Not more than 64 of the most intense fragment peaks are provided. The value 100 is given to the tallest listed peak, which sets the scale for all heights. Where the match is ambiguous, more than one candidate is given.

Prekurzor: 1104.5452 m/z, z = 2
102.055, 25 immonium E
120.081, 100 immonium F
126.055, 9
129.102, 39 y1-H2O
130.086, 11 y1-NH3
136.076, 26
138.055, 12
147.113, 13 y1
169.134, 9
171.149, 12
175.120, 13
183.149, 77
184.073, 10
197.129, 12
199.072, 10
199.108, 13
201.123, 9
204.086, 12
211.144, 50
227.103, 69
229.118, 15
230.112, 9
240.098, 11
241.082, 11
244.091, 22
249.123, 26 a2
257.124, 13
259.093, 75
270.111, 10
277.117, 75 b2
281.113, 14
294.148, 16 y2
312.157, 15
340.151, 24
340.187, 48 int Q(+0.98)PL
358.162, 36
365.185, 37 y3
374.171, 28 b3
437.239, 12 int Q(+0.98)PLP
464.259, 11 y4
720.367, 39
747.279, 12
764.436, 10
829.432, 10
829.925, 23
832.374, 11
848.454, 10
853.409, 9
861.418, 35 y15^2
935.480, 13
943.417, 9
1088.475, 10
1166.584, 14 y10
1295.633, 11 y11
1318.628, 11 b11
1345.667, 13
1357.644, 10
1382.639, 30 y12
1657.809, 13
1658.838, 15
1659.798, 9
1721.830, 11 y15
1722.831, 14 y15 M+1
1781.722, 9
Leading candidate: FQ(+0.98)PLPELSEFEQQGLVAM(+15.99)K 0.98
Modifications: deamidation on Q2 and oxidation on M18 | Elemental formula: C100H154N22O32S | Precursor error: -2.8 ppm | Cleavages seen: 11 of 18 | Protein: Malate dehydrogenase (D9Q98_005770, A0A9D4YWQ9) | Residues: 332-350 | Taxon: Chlorella vulgaris | Order not fixed by the main ion series: F1-Q2, P5-L7, F10-E11, Q12-L15

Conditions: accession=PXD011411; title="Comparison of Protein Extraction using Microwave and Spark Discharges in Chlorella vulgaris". The sample under study is from Chlorella vulgaris. Experimental condition: material: whole cells; treatment: spark discharge; extract: pellet; time: directly processed. The protease here was trypsin. Recorded with HCD fragmentation (instrument: Q Exactive).